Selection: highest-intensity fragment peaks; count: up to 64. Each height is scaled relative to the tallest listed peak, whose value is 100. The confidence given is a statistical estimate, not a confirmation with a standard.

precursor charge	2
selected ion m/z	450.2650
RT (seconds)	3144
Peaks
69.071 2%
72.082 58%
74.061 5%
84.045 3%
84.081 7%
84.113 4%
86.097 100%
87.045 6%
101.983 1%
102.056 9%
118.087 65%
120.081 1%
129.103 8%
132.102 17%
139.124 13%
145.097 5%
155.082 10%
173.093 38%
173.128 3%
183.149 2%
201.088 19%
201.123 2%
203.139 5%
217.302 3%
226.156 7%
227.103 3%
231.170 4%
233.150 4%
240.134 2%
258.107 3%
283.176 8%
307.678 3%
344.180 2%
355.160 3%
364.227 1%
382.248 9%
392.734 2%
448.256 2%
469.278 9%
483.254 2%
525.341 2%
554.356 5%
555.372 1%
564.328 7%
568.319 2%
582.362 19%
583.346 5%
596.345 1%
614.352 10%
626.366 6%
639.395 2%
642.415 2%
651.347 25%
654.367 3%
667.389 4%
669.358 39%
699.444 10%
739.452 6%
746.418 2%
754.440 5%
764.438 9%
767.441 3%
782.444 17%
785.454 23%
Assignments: 118.087 = y1 +V | 231.170 = y2 +I | 642.415 = y6 | 699.444 = y7 +G | 201.088 = b2 +AE | 258.107 = b3 +G | 355.160 = b4 +P | 483.254 = b5 +K | 669.358 = b7 +VS | 782.444 = b8 +I | 651.347 = b7-H2O | 764.438 = b8-H2O | 173.093 = a2 | 155.082 = int GP | 173.128 = int SI-CO | 201.123 = int SI | 226.156 = int PK | 283.176 = int GPK | 382.248 = int GPKV | 525.341 = int PKVSI | 72.082 = V immonium | 84.045 = E-H2O immonium | 84.081 = K-NH3 immonium | 86.097 = L/I immonium | 102.056 = E immonium
Proposed peptide: AEGPKVSIV (almost certain, 99%)
Formula: C40H70N10O13 | Precursor mass error: +3.4 ppm | Bond coverage: 6 of 8 | Measured neutral mass: 898.515 Da

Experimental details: The sample originates from Homo sapiens. Sample details: extract: MHC class I immunoprecipitated peptides. A protease was not used on the sample before the peptides were measured. Analysis was carried out on orbitrap.